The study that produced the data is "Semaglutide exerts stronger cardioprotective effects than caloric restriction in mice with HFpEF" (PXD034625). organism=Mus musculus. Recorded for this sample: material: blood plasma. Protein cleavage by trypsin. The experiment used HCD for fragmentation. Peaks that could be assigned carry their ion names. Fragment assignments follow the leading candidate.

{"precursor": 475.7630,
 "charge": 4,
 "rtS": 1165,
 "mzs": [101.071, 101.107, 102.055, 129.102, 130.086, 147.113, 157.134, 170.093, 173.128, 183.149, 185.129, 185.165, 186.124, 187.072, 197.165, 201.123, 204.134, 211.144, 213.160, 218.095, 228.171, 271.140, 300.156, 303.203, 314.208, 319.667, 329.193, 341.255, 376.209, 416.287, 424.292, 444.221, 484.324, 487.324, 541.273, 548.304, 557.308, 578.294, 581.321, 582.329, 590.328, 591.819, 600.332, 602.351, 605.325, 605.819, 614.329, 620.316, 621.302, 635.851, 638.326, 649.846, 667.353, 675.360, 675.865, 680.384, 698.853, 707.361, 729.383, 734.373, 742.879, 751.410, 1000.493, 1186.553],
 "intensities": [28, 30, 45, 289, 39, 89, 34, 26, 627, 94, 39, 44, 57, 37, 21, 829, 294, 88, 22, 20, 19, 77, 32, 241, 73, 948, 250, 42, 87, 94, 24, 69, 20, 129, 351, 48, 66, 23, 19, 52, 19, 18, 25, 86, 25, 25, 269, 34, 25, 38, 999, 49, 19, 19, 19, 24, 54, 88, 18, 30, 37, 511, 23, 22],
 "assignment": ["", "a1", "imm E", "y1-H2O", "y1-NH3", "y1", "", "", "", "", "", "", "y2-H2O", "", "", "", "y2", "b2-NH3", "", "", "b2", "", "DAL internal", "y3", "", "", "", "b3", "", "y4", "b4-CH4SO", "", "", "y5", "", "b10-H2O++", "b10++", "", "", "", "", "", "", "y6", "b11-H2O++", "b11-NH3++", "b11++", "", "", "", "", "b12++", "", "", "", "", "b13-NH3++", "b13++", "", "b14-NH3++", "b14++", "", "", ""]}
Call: KVLM[Oxidation]EGVRPSNADALVGK - 0.99
Elemental formula: C81H142N24O26S
Mass error: -1.0 ppm
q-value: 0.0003
Protein: Complement C3 (C3, P01027)
Residues: 306-323
Taxon: Mus musculus
Looks chimeric with: TVLPPDGPR (2+), giving b2 201.12, b3 314.21, y3 329.19, y4 444.22, y5 541.27, y6 638.33, y7 751.41